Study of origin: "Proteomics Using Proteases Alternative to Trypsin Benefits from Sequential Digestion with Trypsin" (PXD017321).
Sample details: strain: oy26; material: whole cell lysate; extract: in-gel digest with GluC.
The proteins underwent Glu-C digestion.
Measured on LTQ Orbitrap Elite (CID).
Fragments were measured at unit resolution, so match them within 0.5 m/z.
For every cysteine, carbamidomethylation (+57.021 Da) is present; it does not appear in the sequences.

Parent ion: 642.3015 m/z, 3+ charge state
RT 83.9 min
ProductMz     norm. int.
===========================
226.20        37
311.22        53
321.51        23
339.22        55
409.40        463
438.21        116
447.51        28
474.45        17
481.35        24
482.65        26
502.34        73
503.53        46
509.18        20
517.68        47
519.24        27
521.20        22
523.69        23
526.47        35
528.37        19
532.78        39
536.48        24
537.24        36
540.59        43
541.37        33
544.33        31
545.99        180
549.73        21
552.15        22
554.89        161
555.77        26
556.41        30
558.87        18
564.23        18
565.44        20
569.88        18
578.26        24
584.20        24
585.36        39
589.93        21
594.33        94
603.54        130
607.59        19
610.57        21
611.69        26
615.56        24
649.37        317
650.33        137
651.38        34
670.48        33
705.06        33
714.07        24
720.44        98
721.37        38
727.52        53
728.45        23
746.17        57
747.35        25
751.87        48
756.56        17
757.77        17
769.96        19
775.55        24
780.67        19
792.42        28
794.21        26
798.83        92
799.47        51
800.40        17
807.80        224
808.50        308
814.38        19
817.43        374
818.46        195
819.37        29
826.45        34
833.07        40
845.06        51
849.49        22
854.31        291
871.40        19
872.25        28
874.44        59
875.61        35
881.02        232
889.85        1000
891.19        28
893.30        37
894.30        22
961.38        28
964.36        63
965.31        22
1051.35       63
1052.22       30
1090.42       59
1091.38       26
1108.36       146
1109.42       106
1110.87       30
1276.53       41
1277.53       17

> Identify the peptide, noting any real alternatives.
AFGMHTFGDSGPAPKLYE
Certainty: 0.99

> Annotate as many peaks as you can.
{"311.22": "y2", "649.37": "y5", "720.44": "y6", "817.43": "y7", "409.40": "y7^2+", "874.44": "y8", "438.21": "y8^2+", "961.38": "y9", "481.35": "y9^2+", "854.31": "y16^2+", "544.33": "b5", "792.42": "b7", "849.49": "b8", "964.36": "b9", "482.65": "b9^2+", "1051.35": "b10", "1108.36": "b11", "554.89": "b11^2+", "603.54": "b12^2+", "1276.53": "b13", "807.80": "b16^2+", "889.85": "b17^2+", "1090.42": "b11-18", "545.99": "b11-18^2+", "594.33": "b12-18^2+", "798.83": "b16-18^2+", "650.33": "y5 isotope", "721.37": "y6 isotope", "818.46": "y7 isotope", "875.61": "y8 isotope", "965.31": "b9 isotope", "1052.22": "b10 isotope", "1091.38": "b11-18 isotope", "1109.42": "b11 isotope", "1277.53": "b13 isotope"}

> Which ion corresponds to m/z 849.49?
mz=849.49; ion=b8; description=the first 8 residues (AFGMHTFG), charge 1+

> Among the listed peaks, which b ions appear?
b5, b7, b8, b9, b10, b11, b12, b13, b16 and b17.